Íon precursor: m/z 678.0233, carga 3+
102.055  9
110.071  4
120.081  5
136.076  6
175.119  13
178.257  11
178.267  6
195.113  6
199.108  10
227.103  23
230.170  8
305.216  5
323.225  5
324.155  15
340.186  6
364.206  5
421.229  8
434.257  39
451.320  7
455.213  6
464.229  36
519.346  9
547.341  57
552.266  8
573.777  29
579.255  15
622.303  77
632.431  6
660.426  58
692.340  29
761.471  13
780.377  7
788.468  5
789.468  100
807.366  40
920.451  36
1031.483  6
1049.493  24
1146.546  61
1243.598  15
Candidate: [TMTpro]-EILEPPEIDLDASMR (prob. 99%)
Monoisotopic mass: 2031.0519 Da; Explained intensity: 91%; From protein: Titin (Ttn, A2ASS6); Protein positions: 20388-20402; Organism: Mus musculus; Measured neutral mass: 2031.048 Da
Interpreted peaks: imm E = 102.055, y1+ = 175.119, internal PP = 195.113, internal EP-CO = 199.108, internal EP = 227.103, cleaved tag = 305.216, internal EPP = 324.155, internal LEP = 340.186, b1+ = 434.257, internal PEID = 455.213, y4+ = 464.229, a2+ = 519.346, b2+ = 547.341, internal PPEID = 552.266, y10++ = 573.777, y5+ = 579.255, y11++ = 622.303, a3+ = 632.431, b3+ = 660.426, y6+ = 692.340, a4+ = 761.471, b4+ = 789.468, y7+ = 807.366, y8+ = 920.451, y9-H2O+ = 1031.483, y9+ = 1049.493, y10+ = 1146.546, y11+ = 1243.598

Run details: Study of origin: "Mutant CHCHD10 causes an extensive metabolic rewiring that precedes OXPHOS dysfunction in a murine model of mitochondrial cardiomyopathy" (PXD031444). The sample analysed here came from Mus musculus. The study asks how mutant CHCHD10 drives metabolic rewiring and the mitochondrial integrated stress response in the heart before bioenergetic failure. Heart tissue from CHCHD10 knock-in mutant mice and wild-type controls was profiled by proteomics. Experimental condition: material: heart. Protease: trypsin. Mass spectrometer: Orbitrap Fusion Lumos. Fragmentation method: HCD.